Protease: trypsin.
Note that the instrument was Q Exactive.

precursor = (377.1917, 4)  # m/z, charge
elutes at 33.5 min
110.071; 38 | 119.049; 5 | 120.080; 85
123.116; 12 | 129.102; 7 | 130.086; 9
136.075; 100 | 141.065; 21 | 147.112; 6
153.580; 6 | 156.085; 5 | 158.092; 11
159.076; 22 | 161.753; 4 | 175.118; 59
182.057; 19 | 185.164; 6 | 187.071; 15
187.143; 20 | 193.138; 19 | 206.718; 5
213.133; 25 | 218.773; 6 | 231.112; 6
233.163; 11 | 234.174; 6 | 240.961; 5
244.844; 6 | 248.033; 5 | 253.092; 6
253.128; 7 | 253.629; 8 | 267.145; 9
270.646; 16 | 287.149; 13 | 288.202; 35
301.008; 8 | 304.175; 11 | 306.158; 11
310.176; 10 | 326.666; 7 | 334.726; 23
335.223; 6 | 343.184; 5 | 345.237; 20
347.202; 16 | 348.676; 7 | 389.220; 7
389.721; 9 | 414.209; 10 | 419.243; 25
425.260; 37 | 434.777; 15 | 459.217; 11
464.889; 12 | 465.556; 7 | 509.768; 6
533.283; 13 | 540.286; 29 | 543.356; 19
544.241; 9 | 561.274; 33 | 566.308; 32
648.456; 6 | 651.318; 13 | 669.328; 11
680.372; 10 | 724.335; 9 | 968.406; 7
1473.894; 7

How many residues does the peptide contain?
It contains 11 residues.

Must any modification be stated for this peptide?
No, none to report.

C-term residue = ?
R (arginine).

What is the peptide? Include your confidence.
- LFRQEYEDHIR: 99%

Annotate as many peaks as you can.
175.12 = y1 | 288.20 = y2 | 425.26 = y3 | 213.13 = y3++ | 540.29 = y4 | 270.65 = y4++ | 669.33 = y5 | 464.89 = y10+++ | 158.09 = y1-NH3 | 651.32 = y5-H2O | 233.16 = a2 | 253.09 = int. DH | 304.18 = int. FR | 414.21 = int. RQE | 561.27 = int. FRQE | 110.07 = Imm-H | 120.08 = Imm-F | 136.08 = Imm-Y

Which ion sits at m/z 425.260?
The identity of the m/z 425.260 peak is y3: the last 3 residues (HIR), charge 1+.

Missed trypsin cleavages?
Number missed: 1, directly after R3.